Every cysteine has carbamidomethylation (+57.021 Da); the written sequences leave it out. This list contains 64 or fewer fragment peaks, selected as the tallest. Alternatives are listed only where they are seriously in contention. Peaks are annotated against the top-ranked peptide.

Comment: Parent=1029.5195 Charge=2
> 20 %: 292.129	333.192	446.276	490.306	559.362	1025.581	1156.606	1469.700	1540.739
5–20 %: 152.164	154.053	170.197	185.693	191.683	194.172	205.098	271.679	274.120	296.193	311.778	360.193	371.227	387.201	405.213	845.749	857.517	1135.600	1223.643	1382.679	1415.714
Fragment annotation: b2 = 205.098 | b3-H2O = 274.120 | b3 = 292.129 | y2 = 333.192 | int GSLL = 371.227 | b4-H2O = 387.201 | b4 = 405.213 | y3 = 446.276 | y4 = 559.362 | y7 = 857.517 | y9 = 1135.600 | y11 = 1382.679 | y12 = 1469.700 | y13 = 1540.739
Candidate: FGSLLASCSYDGQIILWK
Estimated confidence: 99%
Other possibilities: none
Modifications: only the fixed ones; Error: -2.3 ppm; Share of listed intensity explained: 66%; Species: Arabidopsis thaliana; Precursor neutral mass: 2057.024 Da

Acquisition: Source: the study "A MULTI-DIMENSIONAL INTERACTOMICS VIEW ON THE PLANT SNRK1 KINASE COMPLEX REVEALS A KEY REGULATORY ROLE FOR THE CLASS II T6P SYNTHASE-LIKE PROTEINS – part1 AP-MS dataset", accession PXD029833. Biological source: Arabidopsis thaliana. The digesting enzyme was trypsin.